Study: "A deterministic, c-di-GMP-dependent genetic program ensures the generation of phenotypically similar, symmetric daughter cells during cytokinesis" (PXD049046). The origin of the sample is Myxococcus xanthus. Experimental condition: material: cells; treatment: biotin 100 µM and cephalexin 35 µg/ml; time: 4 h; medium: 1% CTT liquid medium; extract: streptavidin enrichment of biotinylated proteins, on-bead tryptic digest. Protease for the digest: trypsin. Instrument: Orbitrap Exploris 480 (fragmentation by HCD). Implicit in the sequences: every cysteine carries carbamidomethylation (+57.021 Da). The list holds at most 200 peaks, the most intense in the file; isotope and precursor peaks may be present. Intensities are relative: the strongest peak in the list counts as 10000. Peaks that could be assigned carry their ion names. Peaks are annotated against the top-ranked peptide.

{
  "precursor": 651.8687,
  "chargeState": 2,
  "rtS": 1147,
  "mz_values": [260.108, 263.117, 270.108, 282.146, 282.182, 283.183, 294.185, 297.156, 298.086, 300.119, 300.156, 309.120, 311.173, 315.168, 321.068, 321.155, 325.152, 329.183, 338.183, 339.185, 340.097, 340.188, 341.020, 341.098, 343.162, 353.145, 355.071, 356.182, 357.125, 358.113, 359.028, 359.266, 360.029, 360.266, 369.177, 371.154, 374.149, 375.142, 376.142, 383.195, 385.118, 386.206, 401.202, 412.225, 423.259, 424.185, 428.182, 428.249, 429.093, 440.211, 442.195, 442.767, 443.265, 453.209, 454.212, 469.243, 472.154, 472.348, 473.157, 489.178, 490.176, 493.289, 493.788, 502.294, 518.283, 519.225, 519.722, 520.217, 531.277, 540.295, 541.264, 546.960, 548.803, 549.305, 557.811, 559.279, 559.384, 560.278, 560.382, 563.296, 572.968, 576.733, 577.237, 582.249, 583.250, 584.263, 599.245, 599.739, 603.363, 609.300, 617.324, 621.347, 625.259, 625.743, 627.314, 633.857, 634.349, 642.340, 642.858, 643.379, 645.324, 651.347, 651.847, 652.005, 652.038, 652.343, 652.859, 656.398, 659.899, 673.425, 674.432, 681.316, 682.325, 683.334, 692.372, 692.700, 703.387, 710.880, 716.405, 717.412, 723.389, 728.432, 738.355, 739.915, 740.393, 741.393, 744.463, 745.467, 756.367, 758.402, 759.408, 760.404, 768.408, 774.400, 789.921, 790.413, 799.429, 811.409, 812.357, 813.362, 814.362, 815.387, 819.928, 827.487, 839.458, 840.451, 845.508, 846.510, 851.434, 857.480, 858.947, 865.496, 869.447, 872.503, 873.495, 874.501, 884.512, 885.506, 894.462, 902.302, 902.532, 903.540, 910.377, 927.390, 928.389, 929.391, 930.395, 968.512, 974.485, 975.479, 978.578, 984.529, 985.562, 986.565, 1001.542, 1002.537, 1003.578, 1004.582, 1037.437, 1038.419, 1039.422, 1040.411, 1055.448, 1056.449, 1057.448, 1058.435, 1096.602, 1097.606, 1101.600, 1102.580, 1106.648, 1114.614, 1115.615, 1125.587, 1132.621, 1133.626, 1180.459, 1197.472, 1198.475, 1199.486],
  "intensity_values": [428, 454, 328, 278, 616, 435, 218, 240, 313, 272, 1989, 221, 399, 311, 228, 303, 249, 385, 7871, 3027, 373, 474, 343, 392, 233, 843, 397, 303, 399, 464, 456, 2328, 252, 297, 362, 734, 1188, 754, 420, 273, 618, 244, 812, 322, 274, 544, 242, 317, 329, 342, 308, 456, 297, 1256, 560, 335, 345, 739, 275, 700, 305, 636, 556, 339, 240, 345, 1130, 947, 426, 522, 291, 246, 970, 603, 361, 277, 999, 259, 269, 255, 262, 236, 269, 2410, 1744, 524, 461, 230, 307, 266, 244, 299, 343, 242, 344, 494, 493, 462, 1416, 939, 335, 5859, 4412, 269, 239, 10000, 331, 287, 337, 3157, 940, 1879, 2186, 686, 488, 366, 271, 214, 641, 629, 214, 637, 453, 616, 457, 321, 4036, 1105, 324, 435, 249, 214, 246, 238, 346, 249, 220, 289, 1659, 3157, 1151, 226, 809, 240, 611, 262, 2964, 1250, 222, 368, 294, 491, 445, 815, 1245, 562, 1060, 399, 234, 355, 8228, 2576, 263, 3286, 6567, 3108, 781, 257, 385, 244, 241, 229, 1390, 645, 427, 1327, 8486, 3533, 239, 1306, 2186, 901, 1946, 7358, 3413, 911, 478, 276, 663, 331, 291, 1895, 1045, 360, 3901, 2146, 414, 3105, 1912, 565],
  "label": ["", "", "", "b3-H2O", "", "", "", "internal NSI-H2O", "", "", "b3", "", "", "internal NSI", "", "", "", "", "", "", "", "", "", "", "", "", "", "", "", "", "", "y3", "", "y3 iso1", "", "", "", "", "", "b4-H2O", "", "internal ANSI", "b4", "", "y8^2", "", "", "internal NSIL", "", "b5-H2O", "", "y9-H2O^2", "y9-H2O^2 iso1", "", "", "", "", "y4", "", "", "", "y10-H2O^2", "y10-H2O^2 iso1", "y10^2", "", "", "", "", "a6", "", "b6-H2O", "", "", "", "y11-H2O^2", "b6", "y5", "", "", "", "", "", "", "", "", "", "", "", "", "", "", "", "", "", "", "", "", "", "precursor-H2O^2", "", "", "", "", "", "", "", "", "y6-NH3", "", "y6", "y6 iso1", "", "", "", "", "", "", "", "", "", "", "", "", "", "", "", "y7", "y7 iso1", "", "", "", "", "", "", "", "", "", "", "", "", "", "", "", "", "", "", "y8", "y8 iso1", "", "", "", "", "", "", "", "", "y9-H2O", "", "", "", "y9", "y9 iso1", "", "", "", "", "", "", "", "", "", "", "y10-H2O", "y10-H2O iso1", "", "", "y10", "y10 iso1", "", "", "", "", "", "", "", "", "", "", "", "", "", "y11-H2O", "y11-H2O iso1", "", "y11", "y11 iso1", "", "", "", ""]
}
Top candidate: GIETGTANSILVK
Estimated confidence: 99%
Chemical formula: C56H99N15O20; Theoretical neutral mass: 1301.7191 Da; Error: +2.9 ppm; Share of listed intensity explained: 31%; Cleavages seen: 9 of 12; Taxon: Myxococcus xanthus; Residues the ladder does not order: G1-I2, L11-K13
Probable second peptide in the scan: NMQDMVEDYR/2 at m/z 650.77, with y2 338.18, b3 374.15, y3 453.21, b4 489.18, y4 582.25, y5 681.32, y6 812.36, y7 927.39, y8 1055.45